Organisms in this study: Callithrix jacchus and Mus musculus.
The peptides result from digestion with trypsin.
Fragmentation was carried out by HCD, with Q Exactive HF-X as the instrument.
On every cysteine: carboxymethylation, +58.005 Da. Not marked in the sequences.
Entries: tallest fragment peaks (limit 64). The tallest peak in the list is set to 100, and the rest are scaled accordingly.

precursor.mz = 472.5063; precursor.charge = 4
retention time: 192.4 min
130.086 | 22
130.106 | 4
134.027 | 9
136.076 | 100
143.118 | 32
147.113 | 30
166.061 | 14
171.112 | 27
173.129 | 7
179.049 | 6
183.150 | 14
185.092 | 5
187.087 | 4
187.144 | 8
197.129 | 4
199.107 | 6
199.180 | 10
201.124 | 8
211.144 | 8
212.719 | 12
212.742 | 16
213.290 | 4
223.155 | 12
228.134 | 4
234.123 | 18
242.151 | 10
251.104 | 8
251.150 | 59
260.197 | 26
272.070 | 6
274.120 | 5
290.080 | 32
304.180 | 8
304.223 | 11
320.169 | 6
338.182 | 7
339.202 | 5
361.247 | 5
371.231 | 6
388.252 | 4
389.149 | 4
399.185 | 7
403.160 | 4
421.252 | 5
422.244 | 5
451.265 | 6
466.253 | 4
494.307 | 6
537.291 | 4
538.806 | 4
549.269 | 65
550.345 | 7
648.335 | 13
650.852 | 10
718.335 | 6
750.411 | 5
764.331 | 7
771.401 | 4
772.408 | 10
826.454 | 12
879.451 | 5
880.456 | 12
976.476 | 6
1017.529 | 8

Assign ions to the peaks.
130.086 y1-NH3+
136.076 imm Y
147.113 y1+
173.129 internal-SL-CO
185.092 internal-PS
201.124 internal-SL
223.155 a2+
242.151 internal-QL
251.150 b2+
260.197 y2+
290.080 internal-CQ
320.169 b3-H2O+
338.182 b3+
371.231 y3-NH3+
388.252 y3+
389.149 internal-VCQ
399.185 internal-PSVD
451.265 b4+
538.806 b10++
549.269 y4+
648.335 y5+

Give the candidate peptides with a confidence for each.
LHSLVKPSVDYVCQLK - high

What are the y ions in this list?
y1, y2, y3, y4 and y5.